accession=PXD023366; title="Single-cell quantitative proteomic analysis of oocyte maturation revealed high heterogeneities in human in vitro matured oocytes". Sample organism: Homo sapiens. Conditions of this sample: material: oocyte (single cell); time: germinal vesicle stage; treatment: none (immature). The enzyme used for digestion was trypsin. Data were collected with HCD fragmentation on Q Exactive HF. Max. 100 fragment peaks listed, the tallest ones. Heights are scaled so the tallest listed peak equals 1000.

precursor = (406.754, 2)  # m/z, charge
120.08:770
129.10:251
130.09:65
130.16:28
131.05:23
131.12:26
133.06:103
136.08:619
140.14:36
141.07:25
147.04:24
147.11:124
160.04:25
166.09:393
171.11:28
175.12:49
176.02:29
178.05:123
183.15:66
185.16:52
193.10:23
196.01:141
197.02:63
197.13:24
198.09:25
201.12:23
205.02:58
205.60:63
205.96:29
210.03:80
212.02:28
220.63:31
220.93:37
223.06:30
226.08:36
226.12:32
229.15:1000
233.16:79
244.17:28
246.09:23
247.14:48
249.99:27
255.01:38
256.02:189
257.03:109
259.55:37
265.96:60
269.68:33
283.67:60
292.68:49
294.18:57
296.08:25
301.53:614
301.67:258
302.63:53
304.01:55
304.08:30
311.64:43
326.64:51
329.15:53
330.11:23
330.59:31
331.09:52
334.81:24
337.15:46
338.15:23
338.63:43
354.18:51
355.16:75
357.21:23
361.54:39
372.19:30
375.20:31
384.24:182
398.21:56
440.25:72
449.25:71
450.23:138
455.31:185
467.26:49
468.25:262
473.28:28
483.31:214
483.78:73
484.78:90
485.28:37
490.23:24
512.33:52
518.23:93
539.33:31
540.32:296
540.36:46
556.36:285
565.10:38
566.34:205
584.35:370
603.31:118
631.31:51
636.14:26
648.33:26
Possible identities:
#1 RLNVTPL (50%)
Assignments:
* 229.15 = y2
* 584.35 = b5
* 556.36 = a5
* 483.31 = b4
* 566.34 = b5-H2O
* 455.31 = a4
* 384.24 = b3
* 283.67 = b5-H2O++
* 292.68 = b5++